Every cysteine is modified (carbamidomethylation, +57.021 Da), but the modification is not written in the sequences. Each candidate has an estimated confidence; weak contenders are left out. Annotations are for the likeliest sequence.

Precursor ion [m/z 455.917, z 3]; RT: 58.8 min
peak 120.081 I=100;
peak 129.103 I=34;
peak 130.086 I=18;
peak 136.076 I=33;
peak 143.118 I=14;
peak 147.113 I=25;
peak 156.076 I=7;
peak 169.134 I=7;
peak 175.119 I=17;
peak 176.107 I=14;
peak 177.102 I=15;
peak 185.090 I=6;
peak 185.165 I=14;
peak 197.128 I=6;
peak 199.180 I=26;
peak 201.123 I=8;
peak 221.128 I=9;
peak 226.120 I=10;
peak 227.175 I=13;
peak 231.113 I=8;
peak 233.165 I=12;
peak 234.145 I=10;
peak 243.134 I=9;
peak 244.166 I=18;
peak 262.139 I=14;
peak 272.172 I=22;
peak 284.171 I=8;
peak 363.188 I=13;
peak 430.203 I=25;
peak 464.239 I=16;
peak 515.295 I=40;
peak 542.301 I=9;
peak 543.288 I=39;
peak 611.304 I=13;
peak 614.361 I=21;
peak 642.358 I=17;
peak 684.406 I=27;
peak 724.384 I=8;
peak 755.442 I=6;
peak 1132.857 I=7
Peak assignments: 147.11 [y1 +K], 262.14 [y2 +D], 363.19 [y3 +T], 464.24 [y4 +T], 611.30 [y5 +F], 724.38 [y6 +L], 430.20 [b4], 543.29 [b5 +L], 642.36 [b6 +V], 755.44 [b7 +L], 129.10 [y1-18], 130.09 [y1-17], 515.30 [a5], 614.36 [a6], 201.12 [int. SL], 120.08 [imm(F)]
Matches:
1. RGESLVLFTTDK [confident]
PTMs: none
Theoretical neutral mass: 1364.7300 Da
Backbone bonds with an ion: 8 of 11
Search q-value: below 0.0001
Protein's organism: Proteus mirabilis
Observed mass: 1364.729 Da

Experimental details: Species listed for the study: Candida albicans and Proteus mirabilis HI4320. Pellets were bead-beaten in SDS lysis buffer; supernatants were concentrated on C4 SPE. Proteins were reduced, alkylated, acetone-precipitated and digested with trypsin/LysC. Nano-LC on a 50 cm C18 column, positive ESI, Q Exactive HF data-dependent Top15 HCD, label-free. Sample conditions: strain: HI4320; medium: KBM cell culture medium; treatment: none (unconditioned medium); time: 5 h. The digest was prepared with trypsin. Measurements were performed with Q Exactive HF as the instrument.